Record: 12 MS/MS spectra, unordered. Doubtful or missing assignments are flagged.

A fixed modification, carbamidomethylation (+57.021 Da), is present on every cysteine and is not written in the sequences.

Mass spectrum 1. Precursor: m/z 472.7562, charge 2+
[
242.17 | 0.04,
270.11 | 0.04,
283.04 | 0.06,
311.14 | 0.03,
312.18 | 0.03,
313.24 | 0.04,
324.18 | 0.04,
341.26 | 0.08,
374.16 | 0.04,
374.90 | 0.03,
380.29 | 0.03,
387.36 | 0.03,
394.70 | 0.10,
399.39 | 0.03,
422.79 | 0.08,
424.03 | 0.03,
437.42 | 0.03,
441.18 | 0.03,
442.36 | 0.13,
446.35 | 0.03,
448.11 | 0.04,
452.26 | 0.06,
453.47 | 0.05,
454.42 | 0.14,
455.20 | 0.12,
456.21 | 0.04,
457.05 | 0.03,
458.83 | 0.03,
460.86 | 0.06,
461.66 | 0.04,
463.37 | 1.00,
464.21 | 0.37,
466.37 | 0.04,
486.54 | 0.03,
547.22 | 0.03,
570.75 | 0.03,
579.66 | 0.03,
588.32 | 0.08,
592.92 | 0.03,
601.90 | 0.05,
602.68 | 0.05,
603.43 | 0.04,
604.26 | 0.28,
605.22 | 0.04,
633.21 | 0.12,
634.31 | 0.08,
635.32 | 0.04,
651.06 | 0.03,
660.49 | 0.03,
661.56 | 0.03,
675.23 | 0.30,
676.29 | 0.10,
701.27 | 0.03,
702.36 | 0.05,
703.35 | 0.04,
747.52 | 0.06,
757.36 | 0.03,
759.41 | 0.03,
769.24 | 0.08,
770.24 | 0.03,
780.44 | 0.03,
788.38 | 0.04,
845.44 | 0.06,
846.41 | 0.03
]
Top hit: VGIAGVDADK, 90%
Modifications: none
Bonds covered: 6 of 9
Interpreted peaks: {"463.37": "prec-H2O(2+)", "675.23": "y7", "604.26": "y6", "394.70": "y8(2+)", "676.29": "y7+i", "341.26": "b4", "845.44": "y9", "448.11": "y4", "270.11": "b3", "313.24": "a4", "242.17": "a3", "788.38": "y8", "605.22": "y6+i", "780.44": "b9-H2O", "547.22": "y5", "846.41": "y9+i", "380.29": "b5-H2O"}

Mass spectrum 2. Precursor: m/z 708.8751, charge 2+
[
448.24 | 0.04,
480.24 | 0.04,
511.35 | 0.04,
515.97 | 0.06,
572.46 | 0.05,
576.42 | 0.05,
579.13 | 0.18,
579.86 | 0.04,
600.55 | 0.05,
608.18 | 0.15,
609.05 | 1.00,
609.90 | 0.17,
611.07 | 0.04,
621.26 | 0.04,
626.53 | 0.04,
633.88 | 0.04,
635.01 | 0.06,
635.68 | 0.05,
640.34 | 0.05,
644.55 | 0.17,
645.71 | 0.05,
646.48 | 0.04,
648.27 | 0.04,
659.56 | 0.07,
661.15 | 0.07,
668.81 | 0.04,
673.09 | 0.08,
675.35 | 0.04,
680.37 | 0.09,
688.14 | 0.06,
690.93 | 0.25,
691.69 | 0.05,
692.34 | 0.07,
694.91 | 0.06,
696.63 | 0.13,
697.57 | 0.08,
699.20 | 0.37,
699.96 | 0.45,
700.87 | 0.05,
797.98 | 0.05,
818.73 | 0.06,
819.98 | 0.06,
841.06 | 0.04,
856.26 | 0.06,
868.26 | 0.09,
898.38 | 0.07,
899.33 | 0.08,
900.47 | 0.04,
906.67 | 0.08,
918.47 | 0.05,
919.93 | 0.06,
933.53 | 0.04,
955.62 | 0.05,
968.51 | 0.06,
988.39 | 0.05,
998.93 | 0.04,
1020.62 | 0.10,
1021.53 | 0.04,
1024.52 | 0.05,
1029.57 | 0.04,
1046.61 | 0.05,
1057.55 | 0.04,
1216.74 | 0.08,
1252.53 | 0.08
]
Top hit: no reliable match

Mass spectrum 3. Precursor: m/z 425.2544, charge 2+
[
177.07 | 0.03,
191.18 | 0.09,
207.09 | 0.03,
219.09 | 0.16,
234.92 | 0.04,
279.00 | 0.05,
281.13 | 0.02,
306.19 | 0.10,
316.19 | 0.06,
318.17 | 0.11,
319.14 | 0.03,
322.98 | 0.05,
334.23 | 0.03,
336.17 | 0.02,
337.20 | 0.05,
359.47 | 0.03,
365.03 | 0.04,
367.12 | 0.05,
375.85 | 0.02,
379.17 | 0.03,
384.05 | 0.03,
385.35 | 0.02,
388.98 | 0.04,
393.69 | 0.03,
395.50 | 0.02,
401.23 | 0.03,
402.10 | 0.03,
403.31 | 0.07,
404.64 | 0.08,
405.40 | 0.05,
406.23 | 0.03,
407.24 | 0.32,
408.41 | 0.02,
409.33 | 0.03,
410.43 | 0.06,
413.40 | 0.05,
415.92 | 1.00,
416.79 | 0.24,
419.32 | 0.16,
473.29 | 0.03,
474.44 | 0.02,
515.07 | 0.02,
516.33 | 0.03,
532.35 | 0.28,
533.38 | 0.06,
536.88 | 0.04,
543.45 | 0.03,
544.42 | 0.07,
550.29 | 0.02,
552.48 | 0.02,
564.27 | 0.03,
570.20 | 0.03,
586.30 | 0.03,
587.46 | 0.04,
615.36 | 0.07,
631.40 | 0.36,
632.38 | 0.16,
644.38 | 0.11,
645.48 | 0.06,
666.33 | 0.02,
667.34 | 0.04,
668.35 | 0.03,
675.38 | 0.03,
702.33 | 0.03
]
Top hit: FAVLLMR, 95%
Modifications: none
Bonds covered: 5 of 6
Interpreted peaks: {"415.92": "prec-H2O(2+)", "631.40": "y5", "532.35": "y4", "632.38": "y5+i", "219.09": "b2", "419.32": "y3", "318.17": "b3", "306.19": "y2", "191.18": "a2", "544.42": "b5", "533.38": "y4+i", "401.23": "y3-H2O", "675.38": "b6"}

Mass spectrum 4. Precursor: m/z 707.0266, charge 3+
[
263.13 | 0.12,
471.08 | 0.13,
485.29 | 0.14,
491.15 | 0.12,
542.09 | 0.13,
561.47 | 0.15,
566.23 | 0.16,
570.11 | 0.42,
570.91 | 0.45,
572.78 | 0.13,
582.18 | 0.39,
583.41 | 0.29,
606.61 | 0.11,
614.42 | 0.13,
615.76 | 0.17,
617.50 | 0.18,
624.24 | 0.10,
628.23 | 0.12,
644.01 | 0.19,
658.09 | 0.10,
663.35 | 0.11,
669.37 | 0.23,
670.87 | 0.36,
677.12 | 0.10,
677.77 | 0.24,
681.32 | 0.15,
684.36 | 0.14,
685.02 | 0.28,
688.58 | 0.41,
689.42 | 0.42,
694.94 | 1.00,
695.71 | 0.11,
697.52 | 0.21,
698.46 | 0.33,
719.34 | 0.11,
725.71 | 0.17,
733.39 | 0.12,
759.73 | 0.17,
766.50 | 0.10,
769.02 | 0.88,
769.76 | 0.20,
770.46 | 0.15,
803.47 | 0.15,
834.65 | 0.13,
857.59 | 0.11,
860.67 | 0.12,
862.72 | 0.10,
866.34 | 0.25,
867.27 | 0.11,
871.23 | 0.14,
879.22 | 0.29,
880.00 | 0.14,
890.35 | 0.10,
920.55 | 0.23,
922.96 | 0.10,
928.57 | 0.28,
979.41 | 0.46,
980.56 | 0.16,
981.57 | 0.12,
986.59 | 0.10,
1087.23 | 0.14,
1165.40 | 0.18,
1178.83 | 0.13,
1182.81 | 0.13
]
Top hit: KIYKGEFNYPPWFSSGAK, 65%
Interpreted peaks: {"570.11": "y10(2+)", "866.34": "b7", "669.37": "b11(2+)", "867.27": "b7+i", "719.34": "b6", "922.96": "b15(2+)"}

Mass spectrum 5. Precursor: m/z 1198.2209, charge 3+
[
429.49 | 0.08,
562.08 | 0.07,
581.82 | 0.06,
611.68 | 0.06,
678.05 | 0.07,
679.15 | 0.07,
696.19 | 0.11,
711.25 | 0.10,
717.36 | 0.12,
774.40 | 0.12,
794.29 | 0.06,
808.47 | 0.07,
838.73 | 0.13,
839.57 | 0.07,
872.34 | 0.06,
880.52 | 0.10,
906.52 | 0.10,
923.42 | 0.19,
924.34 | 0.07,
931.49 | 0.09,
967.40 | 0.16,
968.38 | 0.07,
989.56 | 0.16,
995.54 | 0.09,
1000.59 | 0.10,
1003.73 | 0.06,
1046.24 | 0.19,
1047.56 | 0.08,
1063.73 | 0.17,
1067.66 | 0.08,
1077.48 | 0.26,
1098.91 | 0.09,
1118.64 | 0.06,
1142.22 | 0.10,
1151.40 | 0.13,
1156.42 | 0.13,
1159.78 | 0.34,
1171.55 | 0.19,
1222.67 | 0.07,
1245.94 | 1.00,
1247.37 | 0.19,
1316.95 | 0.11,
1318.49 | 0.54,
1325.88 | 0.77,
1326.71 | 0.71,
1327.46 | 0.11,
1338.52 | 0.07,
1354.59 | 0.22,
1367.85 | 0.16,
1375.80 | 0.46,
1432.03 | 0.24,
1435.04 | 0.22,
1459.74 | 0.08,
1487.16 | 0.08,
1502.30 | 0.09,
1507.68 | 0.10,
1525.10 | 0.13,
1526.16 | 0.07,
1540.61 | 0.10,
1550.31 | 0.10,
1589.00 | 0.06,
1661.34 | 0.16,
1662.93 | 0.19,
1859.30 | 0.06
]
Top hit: unidentified

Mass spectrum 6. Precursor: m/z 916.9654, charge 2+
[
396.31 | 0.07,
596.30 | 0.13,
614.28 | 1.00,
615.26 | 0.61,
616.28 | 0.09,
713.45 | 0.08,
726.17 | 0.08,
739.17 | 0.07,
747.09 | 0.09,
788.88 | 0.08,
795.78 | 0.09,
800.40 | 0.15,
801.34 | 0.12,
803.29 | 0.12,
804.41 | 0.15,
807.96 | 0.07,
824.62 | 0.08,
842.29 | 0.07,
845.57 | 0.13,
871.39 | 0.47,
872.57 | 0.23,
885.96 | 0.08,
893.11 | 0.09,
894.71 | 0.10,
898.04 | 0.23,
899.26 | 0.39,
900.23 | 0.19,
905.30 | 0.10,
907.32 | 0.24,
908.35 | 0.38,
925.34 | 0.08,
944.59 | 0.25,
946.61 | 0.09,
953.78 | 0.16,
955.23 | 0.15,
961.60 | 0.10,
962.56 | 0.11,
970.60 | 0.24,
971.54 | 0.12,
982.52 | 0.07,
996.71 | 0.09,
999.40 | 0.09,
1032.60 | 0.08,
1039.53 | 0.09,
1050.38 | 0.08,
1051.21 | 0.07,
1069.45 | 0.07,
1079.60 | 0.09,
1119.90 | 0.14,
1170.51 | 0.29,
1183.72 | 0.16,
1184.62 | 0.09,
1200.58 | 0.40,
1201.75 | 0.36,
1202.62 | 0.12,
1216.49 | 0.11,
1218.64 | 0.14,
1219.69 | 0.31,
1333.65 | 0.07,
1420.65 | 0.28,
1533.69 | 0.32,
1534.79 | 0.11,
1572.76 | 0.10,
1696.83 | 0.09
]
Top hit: unidentified

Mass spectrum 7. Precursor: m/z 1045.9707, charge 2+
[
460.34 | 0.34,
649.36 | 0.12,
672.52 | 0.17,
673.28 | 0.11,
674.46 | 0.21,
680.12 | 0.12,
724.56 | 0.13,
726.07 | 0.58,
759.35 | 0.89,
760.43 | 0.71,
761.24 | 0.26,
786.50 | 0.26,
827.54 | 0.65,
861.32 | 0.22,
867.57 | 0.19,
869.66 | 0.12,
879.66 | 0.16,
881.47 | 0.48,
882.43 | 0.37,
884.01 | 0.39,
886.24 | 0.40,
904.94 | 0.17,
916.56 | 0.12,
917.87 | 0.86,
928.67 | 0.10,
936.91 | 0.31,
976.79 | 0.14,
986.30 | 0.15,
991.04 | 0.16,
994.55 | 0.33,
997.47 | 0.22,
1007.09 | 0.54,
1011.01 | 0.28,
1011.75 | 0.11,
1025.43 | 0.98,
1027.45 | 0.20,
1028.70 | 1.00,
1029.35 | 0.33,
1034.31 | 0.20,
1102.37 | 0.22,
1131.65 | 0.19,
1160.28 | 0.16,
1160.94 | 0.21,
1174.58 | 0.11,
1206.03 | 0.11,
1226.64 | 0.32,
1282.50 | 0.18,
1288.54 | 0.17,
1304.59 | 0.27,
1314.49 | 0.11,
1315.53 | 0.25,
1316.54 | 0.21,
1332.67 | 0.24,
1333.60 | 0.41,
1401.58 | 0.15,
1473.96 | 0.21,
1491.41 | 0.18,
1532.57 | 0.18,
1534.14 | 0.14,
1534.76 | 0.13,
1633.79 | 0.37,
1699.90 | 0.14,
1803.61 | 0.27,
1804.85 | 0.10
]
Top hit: unassigned

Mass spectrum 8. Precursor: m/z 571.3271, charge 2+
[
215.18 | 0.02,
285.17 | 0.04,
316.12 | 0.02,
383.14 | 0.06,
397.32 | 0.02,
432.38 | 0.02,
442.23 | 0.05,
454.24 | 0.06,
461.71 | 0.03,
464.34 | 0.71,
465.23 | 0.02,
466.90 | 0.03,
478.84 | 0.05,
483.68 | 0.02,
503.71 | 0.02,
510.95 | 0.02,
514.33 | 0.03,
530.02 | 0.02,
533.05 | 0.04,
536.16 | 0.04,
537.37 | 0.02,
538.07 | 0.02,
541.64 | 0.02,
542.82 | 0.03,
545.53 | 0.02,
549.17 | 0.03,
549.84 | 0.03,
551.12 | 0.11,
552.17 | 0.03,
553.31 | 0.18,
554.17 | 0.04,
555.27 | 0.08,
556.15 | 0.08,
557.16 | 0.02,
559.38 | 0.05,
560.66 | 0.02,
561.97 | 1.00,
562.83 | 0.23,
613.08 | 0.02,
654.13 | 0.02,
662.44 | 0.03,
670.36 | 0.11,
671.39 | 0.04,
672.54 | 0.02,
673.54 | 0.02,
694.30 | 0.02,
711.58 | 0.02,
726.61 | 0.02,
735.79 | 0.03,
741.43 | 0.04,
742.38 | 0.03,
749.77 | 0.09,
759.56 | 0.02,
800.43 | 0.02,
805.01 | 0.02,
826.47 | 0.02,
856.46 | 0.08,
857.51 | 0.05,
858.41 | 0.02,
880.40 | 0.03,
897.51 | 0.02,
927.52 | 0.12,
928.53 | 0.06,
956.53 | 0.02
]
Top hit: LTPAAEDLLAK, 45%
Interpreted peaks: {"561.97": "prec-H2O(2+)", "464.34": "y9(2+)", "927.52": "y9", "670.36": "y6-H2O or a7", "555.27": "a6", "454.24": "b5", "383.14": "b4", "928.53": "y9+i", "559.38": "y5", "741.43": "y7-H2O", "215.18": "b2"}

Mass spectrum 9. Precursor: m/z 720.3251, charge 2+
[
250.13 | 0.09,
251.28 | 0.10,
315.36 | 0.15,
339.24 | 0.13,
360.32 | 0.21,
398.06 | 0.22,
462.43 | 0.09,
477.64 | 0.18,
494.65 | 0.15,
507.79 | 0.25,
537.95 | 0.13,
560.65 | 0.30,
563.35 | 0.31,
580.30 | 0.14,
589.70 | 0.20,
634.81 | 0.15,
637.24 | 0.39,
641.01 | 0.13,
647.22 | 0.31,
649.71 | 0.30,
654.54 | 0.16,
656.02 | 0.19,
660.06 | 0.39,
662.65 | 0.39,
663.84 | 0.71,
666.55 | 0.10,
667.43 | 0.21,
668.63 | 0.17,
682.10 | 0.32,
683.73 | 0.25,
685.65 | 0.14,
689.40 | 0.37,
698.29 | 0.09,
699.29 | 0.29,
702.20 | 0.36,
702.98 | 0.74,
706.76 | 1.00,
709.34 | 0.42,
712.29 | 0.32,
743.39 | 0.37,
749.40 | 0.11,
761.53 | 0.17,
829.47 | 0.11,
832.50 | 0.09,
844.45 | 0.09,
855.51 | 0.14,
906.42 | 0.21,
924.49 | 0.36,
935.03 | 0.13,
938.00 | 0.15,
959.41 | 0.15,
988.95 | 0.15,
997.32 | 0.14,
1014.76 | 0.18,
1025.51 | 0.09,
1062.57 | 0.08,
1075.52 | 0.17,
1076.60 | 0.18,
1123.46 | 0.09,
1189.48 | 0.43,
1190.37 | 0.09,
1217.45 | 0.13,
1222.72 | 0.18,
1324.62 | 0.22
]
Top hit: LHNSCSYTVCAK, 95%
Modifications: only the fixed ones
Bonds covered: 7 of 11
Interpreted peaks: {"663.84": "y11(2+)", "1189.48": "y10", "712.29": "prec-NH3(2+)", "647.22": "b11(2+)", "699.29": "b6", "360.32": "y3-H2O", "1075.52": "y9", "494.65": "y8(2+)", "251.28": "b2", "1190.37": "y10+i", "844.45": "b7-H2O", "1062.57": "b9"}

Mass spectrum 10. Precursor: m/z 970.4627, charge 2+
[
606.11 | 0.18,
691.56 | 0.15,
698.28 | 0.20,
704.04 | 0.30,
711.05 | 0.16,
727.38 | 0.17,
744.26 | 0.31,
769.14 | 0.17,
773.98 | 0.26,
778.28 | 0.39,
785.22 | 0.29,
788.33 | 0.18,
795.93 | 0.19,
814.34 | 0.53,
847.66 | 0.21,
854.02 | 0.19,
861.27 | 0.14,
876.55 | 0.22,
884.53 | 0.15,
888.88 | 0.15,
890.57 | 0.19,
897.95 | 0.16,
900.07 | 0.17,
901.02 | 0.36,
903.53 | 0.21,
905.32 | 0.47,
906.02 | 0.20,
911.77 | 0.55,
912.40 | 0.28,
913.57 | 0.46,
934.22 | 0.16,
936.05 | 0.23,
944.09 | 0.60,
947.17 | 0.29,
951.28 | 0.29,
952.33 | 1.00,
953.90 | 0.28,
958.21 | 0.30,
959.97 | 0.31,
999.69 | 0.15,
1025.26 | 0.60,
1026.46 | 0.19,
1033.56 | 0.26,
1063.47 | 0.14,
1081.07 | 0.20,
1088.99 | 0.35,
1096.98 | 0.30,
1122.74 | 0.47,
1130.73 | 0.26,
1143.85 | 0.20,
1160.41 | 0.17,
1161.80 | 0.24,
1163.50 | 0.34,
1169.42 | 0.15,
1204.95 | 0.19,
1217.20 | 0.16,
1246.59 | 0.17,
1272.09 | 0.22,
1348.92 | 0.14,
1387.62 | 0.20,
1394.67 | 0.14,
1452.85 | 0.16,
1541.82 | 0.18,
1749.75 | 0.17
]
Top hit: none found

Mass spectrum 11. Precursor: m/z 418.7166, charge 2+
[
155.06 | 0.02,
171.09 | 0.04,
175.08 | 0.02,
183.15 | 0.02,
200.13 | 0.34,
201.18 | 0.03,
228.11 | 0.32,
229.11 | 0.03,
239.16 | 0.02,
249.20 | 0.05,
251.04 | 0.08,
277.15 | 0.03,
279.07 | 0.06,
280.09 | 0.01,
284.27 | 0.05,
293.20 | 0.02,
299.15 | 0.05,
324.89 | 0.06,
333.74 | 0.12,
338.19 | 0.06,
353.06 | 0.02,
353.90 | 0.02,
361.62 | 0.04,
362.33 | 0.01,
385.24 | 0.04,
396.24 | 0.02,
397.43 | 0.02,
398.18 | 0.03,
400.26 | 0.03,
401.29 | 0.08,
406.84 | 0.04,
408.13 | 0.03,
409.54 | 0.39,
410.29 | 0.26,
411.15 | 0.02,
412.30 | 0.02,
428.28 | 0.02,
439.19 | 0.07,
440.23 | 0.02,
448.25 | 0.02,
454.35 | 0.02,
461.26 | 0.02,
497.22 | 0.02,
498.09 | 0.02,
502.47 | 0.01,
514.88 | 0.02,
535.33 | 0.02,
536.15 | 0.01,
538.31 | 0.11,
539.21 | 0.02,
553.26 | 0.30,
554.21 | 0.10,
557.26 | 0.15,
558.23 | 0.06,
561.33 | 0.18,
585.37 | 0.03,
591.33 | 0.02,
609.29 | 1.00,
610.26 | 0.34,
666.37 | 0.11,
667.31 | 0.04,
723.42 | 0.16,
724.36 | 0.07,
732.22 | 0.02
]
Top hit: NIAESFR, 90%
Modifications: none
Bonds covered: 2 of 6
Interpreted peaks: {"609.29": "y5", "409.54": "prec-H2O(2+)", "610.26": "y5+i", "200.13": "a2", "228.11": "b2", "538.31": "y4", "299.15": "b3", "591.33": "y5-H2O", "539.21": "y4+i", "497.22": "b5-H2O"}

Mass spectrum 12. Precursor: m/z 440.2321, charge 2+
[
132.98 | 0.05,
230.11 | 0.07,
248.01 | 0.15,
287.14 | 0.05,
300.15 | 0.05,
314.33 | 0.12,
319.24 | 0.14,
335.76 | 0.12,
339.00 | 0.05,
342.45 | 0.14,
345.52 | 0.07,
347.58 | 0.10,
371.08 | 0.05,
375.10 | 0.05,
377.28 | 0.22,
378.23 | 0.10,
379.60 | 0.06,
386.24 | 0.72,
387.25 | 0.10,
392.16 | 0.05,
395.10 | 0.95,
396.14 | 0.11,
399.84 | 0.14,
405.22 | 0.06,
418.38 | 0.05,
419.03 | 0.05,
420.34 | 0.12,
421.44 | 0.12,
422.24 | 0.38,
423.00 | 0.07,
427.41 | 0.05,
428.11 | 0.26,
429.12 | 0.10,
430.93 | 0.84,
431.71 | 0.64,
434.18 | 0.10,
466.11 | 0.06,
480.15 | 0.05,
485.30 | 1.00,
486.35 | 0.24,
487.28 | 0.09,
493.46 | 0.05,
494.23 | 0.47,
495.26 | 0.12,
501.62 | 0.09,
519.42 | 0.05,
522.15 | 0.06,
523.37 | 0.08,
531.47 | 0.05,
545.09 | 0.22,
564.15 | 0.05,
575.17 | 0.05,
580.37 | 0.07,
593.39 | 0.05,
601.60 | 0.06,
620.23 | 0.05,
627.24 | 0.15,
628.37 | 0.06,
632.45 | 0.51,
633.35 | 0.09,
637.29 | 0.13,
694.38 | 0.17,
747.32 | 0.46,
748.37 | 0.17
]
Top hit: KSAVVFDN, 80%
Interpreted peaks: {"485.30": "b5", "395.10": "y3", "430.93": "prec-H2O(2+)", "386.24": "b4", "632.45": "b6", "494.23": "y4", "747.32": "b7", "486.35": "b5+i", "748.37": "b7+i", "248.01": "y2", "495.26": "y4+i", "396.14": "y3+i", "387.25": "b4+i", "633.35": "b6+i", "230.11": "y2-H2O", "593.39": "y5", "287.14": "b3", "132.98": "y1"}

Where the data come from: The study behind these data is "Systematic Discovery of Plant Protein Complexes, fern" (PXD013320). The analysed material came from Ceratopteris richardii. The proteins had been digested by trypsin. The data come from Orbitrap Fusion. Expect fragment mass errors of up to 0.5 m/z.